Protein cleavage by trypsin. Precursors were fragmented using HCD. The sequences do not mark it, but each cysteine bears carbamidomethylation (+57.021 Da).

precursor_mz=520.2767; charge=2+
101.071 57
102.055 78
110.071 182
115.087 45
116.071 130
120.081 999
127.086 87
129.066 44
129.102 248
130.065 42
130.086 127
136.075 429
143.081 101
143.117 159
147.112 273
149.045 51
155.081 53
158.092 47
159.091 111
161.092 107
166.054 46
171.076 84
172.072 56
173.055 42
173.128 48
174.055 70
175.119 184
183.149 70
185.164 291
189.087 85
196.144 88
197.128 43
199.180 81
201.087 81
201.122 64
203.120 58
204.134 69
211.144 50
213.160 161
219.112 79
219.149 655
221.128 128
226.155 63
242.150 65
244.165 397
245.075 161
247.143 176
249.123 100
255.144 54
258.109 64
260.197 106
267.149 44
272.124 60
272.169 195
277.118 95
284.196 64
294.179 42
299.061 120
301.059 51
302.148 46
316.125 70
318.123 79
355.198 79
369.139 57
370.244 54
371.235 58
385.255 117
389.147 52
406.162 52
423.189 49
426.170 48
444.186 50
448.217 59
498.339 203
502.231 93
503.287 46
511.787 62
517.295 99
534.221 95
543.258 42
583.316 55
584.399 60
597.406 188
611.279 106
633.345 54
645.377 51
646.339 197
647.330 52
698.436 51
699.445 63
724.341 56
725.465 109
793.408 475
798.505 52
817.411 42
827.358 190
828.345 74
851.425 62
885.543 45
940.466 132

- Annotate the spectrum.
    147.112 y(1)
  260.197 y(2)
  517.295 y(4)
  646.339 y(5)
  793.408 y(6)
  940.466 y(7)
  247.143 b(2)
  129.102 y(1)-H2O
  130.086 y(1)-NH3
  370.244 y(3)-H2O
  219.149 a(2)
  406.162 internal FEE
  534.221 internal FEEQ
  101.071 Q immonium
  102.055 E immonium
  120.081 F immonium

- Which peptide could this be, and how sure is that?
  VFFEEQLK - 0.99

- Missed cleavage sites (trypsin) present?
  No.

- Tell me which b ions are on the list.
  b2.

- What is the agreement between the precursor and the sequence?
  That is an error of +0.2 ppm, since the calculated m/z is 520.2766.

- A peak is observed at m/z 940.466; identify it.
  The peak at m/z 940.466 is the ion y(7), which here means the last 7 residues (FFEEQLK), charge 1+.